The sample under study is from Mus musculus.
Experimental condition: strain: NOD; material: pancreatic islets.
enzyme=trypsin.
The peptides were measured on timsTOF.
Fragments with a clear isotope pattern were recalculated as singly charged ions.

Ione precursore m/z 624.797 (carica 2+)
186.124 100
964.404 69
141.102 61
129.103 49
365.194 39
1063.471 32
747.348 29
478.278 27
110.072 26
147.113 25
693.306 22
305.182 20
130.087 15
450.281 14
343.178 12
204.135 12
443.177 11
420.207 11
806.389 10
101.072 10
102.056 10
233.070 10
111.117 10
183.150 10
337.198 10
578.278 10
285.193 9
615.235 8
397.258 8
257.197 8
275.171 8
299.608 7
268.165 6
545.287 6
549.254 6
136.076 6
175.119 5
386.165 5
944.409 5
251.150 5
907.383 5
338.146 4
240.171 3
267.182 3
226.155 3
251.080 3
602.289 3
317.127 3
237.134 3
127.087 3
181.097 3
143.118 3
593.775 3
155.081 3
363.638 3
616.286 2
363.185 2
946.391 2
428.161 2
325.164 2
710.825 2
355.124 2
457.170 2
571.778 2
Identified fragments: 147.113 -> y1 +K, 204.135 -> y2 +G, 305.182 -> y3 +T, 420.207 -> y4 +D, 549.254 -> y5 +E, 747.348 -> y7 +PT, 907.383 -> y8 +C(+57.02), 964.404 -> y9 +G, 1063.471 -> y10 +V, 186.124 -> b1 +(+57.02)-K, 285.193 -> b2 +V, 944.409 -> b8, 129.103 -> y1-H2O, 130.087 -> y1-NH3, 946.391 -> y9-H2O, 267.182 -> b2-H2O, 268.165 -> b2-NH3, 257.197 -> a2, 616.286 -> p-NH3^2, 317.127 -> VGC(+57.02) internal, 443.177 -> PTED internal, 102.056 -> imm(E)
Candidates: {"(+57.02)-KVGC(+57.02)PTEDTGK": "leaning", "K(+57.02)VGC(+57.02)PTEDTGK": "doubtful"}
Protein match: Bile salt-activated lipase (Cel, Q64285)
Residues: 263-273
Species: Mus musculus
Measured neutral mass: 1247.579 Da